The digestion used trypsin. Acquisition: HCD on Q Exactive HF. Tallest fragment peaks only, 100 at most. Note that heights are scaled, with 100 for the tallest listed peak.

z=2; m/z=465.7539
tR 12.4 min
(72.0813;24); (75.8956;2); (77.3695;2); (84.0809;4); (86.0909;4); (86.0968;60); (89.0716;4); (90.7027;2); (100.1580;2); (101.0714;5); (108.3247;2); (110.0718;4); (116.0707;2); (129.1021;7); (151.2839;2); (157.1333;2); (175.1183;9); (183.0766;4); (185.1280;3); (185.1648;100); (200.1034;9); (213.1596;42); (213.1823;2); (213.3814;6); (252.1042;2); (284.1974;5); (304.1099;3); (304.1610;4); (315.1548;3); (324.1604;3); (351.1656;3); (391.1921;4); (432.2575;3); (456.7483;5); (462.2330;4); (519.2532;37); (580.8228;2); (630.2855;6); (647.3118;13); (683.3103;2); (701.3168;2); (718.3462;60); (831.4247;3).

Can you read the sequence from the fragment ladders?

Precursor (2+) at m/z 465.7539: neutral mass 929.493 Da.

Reading from the C-terminal end, the y series starts at water plus a proton (19.018):
y1 175.1183: +156.1005 = R
y2 304.1610: +129.0427 = E
y3 391.1921: +87.0311 = S
y4 462.2330: +71.0409 = A
y5 519.2532: +57.0202 = G
y6 647.3118: +128.0586 = Q
y7 718.3462: +71.0344 = A
y8 831.4247: +113.0785 = L/I
Gap from the last y ion to MH+: 99.08 = V

Starting from a proton (1.007), the b series reads from the N-terminus:
b2 213.1596: +212.1523 = perhaps L/I + V (order unknown)
b3 284.1974: +71.0378 = A

For the matched peptide, VIAQGASER, the calculated mass is 929.493 Da. Telling L from I takes more than these masses.

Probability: 0.99
Labelled peaks:
  72.0813 immonium V
  86.0968 immonium L/I
  101.0714 immonium Q
  157.1333 internal-IA-28
  175.1183 y1
  185.1280 internal-IA
  185.1648 a2
  200.1034 internal-AQ
  213.1596 b2
  284.1974 b3
  304.1610 y2
  315.1548 y6-18^2+
  324.1604 y6^2+
  351.1656 y7-17^2+
  391.1921 y3
  456.7483 p-18^2+
  462.2330 y4
  519.2532 y5
  630.2855 y6-17
  647.3118 y6
  701.3168 y7-17
  718.3462 y7
  831.4247 y8